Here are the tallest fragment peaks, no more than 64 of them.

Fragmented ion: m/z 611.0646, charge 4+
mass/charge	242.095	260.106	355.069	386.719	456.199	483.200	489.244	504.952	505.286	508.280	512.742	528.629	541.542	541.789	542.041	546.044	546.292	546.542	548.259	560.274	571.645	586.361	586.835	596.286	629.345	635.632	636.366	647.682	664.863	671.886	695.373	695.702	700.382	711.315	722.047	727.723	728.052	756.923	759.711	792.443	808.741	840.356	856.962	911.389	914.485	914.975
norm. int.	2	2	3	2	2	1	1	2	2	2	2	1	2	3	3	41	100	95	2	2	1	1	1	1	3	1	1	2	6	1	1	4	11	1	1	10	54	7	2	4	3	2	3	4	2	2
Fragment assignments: 386.719: y6(2+), 508.280: y8(2+) +KD, 629.345: y10(2+) +LE, 664.863: y11(2+) +A, 700.382: y12(2+) +A, 756.923: y13(2+) +L, 504.952: y13(3+), 792.443: y14(2+) +A, 528.629: y14(3+), 856.962: y15(2+) +Q(+0.98), 571.645: y15(3+), 914.485: y16(2+) +D, 647.682: y17(3+) +L, 695.702: y19(3+) +GS, 728.052: y20(3+) +P, 546.292: y20(4+), 260.106: b2 +QM, 242.095: b2-H2O, 483.200: b5-H2O, 596.286: b6-H2O, 711.315: b7-H2O, 840.356: b8-H2O, 911.389: b9-H2O, 505.286: y13(3+)+i, 546.542: y20(4+)+i
Leading candidate: QMPGSLDQ(+0.98)ALAALEKDHDFLLK, secure
Modified residues: deamidation on Q8; Molecular formula: C108H173N27O35S; Mass error: -0.6 ppm; Share of listed intensity explained: 78%; Backbone bonds with an ion: 12 of 21; Neutral mass: 2440.229 Da; Order not fixed by the main ion series: Q1-M2, G4-S5, L13-E14, K15-D16, H17-K22

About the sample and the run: Experimental condition: organism: acid mine drainage microbial community; material: biofilm; time: time point 0; setting: laboratory bioreactor, 40 °C, aerobic. Digestion of the proteins employed trypsin. MS/MS on LTQ Orbitrap Velos, fragmentation by CID.